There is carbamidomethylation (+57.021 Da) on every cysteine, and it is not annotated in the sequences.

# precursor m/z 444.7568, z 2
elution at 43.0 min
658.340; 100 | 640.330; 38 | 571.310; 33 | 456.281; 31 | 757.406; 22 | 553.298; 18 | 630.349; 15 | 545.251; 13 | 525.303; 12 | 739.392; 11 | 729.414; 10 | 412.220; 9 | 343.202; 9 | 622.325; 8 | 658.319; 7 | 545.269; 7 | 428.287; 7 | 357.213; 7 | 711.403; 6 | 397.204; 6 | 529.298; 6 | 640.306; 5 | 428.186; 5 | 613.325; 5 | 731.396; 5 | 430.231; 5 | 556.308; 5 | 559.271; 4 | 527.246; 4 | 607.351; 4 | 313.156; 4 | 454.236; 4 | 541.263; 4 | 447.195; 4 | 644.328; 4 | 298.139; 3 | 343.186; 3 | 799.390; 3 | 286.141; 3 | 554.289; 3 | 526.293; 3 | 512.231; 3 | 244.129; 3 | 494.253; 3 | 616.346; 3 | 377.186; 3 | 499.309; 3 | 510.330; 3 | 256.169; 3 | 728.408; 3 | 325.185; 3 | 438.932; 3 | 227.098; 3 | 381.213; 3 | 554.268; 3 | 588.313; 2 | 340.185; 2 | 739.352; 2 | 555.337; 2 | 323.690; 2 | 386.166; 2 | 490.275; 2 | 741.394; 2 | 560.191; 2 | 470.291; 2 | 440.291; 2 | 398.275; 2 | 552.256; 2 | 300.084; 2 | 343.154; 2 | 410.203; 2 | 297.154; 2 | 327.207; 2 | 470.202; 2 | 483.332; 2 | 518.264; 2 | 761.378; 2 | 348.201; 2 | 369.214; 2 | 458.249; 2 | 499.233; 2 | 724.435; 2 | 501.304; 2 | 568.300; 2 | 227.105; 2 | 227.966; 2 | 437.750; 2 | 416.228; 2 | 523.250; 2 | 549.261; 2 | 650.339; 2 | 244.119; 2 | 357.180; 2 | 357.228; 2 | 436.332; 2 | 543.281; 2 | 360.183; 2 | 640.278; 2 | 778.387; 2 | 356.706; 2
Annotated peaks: 658.340 [b(6)] | 640.330 [b(6)-18] | 571.310 [b(5)] | 456.281 [b(4)] | 757.406 [b(7)] | 553.298 [b(5)-18] | 630.349 [a(6)] | 739.392 [b(7)-18] | 729.414 [a(7)] | 343.202 [b(3)] | 428.287 [a(4)] | 554.289 [b(5)-17] | 244.129 [b(2)] | 325.185 [b(3)-18] | 227.105 [b(2)-17]
Candidate: KDVLDSVL (99%)
Mods: none; Molecular formula: C39H69N9O14; Theoretical neutral mass: 887.4964 Da; Precursor error: +3.0 ppm; Intensity explained: 53%; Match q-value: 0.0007; Protein match: Dermcidin (DCD, P81605); Species: Homo sapiens; Precursor neutral mass: 887.499 Da; Cleavage: one end was not made by the enzyme

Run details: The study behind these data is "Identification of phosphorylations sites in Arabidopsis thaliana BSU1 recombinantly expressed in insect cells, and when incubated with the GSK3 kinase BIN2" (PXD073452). In terms of species, the sample is from Arabidopsis thaliana. Cleaved with chymotrypsin.